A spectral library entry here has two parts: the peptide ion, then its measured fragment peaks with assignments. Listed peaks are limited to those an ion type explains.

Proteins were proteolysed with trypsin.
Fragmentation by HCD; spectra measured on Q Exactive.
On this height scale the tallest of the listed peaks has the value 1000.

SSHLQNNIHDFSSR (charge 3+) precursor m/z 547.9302
120.081(358) [F immonium]
175.119(511) [y_1]
294.120(183) [b_3-H2O]
312.130(359) [b_3]
374.673(455) [y_6++]
425.214(129) [b_4]
489.909(1000) [y_12+++]
496.254(361) [y_4]
518.919(192) [y_13+++]
536.251(127) [b_5-NH3]
541.925(212) [parent-H2O+++]
600.281(201) [y_10-H2O++]
600.777(408) [y_10-NH3++]
609.286(238) [y_10++]
611.279(651) [y_5]
657.322(127) [y_11-NH3++]
665.829(426) [y_11++]
748.340(776) [y_6]
781.358(309) [b_7]
894.446(187) [b_8]
Probability: 99%

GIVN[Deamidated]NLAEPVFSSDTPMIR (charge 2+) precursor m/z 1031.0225
143.118(40) [a_2]
171.113(51) [b_2]
175.119(65) [y_1]
228.134(34) [int(NL)]
230.077(38) [int(N[Deamidated]N)]
270.181(29) [b_3]
299.171(19) [int(NLA)]
329.146(54) [int(VN[Deamidated]N)]
343.161(53) [int(N[Deamidated]NL)]
385.208(21) [b_4]
442.227(25) [int(IVN[Deamidated]N)]
482.224(96) [b_5-NH3]
499.251(52) [b_5]
516.297(114) [y_4]
595.309(131) [b_6-NH3]
612.337(83) [b_6]
617.344(168) [y_5]
666.346(102) [b_7-NH3]
732.373(24) [y_6]
784.424(19) [a_8]
794.405(20) [b_8-H2O]
795.390(79) [b_8-NH3]
812.415(76) [b_8]
819.403(55) [y_7]
906.435(108) [y_8]
1022.007(38) [parent-H2O++]
1053.503(131) [y_9]
1152.572(26) [y_10]
1231.620(23) [y_11-H2O]
1232.606(17) [y_11-NH3]
1249.626(1000) [y_11]
1360.655(33) [y_12-H2O]
1378.668(285) [y_12]
1449.705(344) [y_13]
1562.792(53) [y_14]
1676.832(22) [y_15]
1791.861(30) [y_16]
Probability: 99%